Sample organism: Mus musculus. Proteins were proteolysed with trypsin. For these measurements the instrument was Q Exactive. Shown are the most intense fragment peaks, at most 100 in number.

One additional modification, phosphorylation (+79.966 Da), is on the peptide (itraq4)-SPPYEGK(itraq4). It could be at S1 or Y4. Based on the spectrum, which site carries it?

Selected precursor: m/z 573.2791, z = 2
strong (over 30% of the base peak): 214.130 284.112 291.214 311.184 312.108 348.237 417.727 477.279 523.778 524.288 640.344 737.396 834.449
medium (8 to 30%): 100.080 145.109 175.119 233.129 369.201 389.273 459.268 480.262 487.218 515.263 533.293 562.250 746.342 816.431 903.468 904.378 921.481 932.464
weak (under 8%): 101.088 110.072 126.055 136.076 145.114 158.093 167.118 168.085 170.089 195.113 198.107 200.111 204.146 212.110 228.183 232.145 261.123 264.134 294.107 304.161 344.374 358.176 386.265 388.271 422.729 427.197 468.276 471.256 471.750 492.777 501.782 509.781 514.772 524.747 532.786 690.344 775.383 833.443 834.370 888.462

Ion evidence (b1 at 312.108, y5 at 737.396 and y6 at 834.449) fits S1, not Y4. Position of the modification: S1. Written out: (itraq4)-S(ph)PPYEGK(itraq4).

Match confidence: very high, 99%
Fragment assignments: 291.214 (y1); 348.237 (y2); 477.279 (y3); 640.344 (y4); 737.396 (y5); 369.201 (y5^2); 834.449 (y6); 417.727 (y6^2); 312.108 (b1); 459.268 (y3-H2O); 816.431 (y6-H2O); 311.184 (b2-H3PO4); 284.112 (a1); 524.288 (precursor-H3PO4^2); 167.118 (int(PP-CO)); 195.113 (int(PP)); 233.129 (int(PY-CO)); 261.123 (int(PY)); 358.176 (int(PPY)); 487.218 (int(PPYE)); 136.076 (immonium Y); 145.109 (cleaved tag)